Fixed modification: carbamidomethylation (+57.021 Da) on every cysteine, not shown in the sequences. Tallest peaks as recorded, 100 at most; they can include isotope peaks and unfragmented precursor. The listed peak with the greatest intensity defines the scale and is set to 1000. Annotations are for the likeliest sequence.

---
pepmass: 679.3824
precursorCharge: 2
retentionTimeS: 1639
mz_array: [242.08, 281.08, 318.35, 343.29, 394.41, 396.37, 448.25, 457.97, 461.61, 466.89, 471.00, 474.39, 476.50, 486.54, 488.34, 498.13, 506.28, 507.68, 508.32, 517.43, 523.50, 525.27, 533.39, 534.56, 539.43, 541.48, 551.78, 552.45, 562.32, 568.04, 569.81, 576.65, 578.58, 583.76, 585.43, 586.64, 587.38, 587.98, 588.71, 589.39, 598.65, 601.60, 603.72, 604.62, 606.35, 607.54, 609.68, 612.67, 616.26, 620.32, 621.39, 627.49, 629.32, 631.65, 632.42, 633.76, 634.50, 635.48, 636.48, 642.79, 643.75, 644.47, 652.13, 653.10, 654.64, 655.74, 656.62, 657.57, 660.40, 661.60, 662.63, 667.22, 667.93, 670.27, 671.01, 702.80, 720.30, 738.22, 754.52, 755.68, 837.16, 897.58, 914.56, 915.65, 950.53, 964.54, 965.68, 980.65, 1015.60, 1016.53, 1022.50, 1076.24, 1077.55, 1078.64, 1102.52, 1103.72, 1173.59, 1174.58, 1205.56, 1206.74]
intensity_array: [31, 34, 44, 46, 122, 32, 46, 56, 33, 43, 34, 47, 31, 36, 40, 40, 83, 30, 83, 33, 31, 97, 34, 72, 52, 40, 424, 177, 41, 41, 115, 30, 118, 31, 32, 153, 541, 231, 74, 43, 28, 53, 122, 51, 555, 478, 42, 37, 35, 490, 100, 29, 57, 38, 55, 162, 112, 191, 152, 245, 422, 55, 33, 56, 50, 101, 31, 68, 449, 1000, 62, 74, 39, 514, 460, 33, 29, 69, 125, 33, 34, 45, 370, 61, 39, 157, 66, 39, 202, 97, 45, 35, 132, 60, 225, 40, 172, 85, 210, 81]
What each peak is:
281.08 y2
343.29 b4
394.41 y3
506.28 y4-NH3
508.32 y8 2+
523.50 y4
551.78 y9 2+
587.38 y10 2+
620.32 y5
621.39 y5 M+1
643.75 y11 2+
670.27 parent-H2O 2+
720.30 b7-H2O
754.52 y6
755.68 y6 M+1
914.56 y7
915.65 y7 M+1
964.54 b9
965.68 b9 M+1
1015.60 y8
1016.53 y8 M+1
1077.55 b10
1078.64 b10 M+1
1102.52 y9
1173.59 y10
1174.58 y10 M+1
1205.56 b11
1206.74 b11 M+1
Top hit: ALASTCK(+6.02)PELQK(+6.02) (confidence 99%)
Modified residues: a heavy SILAC label on K7 and a heavy SILAC label on K12
Monoisotopic mass: 1356.7474 Da
Mass error: +2.1 ppm
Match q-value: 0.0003
Source protein: Protein Niban 1 (Niban1, Q3UW53)
Location: 510-521
Residues whose order the peaks leave open: none

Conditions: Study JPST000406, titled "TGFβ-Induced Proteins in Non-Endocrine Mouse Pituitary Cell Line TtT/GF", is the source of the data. The sample was prepared from Mus musculus. The proteins underwent trypsin digestion. Instrument for these spectra: LTQ Orbitrap. Fragment masses are of low resolution, good to about 0.5 m/z.